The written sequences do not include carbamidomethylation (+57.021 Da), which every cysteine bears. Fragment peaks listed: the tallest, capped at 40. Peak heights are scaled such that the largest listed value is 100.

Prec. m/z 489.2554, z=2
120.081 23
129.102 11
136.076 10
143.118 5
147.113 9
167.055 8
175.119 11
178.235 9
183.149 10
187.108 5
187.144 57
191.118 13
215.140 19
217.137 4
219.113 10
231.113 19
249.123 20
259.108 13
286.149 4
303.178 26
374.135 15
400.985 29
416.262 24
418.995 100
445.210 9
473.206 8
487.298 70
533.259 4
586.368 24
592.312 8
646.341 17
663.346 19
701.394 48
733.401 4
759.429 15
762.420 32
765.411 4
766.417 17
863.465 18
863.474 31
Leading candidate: EFDVAIGAR, probability 0.99
Mods: none | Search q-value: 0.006
Peak assignments: 120.081 Imm-F, 175.119 y1, 249.123 a2, 259.108 b2-H2O, 286.149 y3-NH3, 303.178 y3, 374.135 b3-H2O, 416.262 y4, 473.206 b4-H2O, 487.298 y5, 586.368 y6, 701.394 y7

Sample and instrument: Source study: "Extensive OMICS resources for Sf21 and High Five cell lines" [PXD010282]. Species listed for the study: Spodoptera frugiperda and Trichoplusia ni. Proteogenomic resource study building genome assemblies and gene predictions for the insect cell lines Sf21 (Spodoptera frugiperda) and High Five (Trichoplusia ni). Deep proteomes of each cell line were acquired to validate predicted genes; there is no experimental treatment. Experimental condition: strain: High Five; material: cells; extract: tryptic peptides, high pH reversed-phase prefractionated; method: MaxQuant Andromeda peak list, HCD FTMS. The proteins had been digested by trypsin. Where isotope peaks gave a fragment's charge, it was converted to its singly charged m/z.